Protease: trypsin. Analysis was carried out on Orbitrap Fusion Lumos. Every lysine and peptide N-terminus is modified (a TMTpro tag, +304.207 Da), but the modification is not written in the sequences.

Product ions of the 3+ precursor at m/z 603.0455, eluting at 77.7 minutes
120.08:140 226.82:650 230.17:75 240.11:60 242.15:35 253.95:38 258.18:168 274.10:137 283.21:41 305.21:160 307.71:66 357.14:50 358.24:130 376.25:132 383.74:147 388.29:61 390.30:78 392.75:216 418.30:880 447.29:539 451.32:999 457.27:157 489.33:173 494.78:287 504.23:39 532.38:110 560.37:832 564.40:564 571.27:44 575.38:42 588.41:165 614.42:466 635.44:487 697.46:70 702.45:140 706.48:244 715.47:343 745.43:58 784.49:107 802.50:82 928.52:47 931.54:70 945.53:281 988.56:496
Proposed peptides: {"IPVTSEGLAAIK": "99%"}
Calculated monoisotopic mass: 1806.1112 Da | Mass error: +1.9 ppm | Matched intensity: 52% | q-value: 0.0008
Peak labels:
120.08 140 unknown
226.82 650 unknown
230.17 75 unknown
240.11 60 unknown
242.15 35 int. GLA
253.95 38 unknown
258.18 168 unknown
274.10 137 int. SEG
283.21 41 unknown
305.21 160 whole tag
307.71 66 unknown
357.14 50 unknown
358.24 130 unknown
376.25 132 unknown
383.74 147 unknown
388.29 61 unknown
390.30 78 a_1
392.75 216 unknown
418.30 880 b_1
447.29 539 unknown
451.32 999 y_1
457.27 157 unknown
489.33 173 unknown
494.78 287 unknown
504.23 39 unknown
532.38 110 unknown
560.37 832 unknown
564.40 564 y_2
571.27 44 int. PVTSEG
575.38 42 unknown
588.41 165 unknown
614.42 466 b_3
635.44 487 y_3
697.46 70 b_4-H2O
702.45 140 unknown
706.48 244 y_4
715.47 343 b_4
745.43 58 unknown
784.49 107 b_5-H2O
802.50 82 b_5
928.52 47 unknown
931.54 70 b_6
945.53 281 unknown
988.56 496 b_7